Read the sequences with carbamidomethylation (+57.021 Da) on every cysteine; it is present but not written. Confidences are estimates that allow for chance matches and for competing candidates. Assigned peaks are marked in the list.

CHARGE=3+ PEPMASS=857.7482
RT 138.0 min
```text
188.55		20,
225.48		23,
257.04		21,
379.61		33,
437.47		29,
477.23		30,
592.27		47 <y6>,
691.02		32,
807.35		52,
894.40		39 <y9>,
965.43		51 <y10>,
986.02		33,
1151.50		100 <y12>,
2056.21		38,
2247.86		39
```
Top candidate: TSVTSLLDGLSQAFGEASSQSGGTDR (confidence 0.60)
Measured neutral mass: 2570.223 Da

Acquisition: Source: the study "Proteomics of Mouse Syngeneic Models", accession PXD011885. The sample under study is from Mus musculus. Recorded for this sample: strain: 4T1; tumor type: breast cancer; extract: membrane-enriched fraction. The sample was digested using trypsin. Mass spectrometer Q Exactive, fragmentation HCD.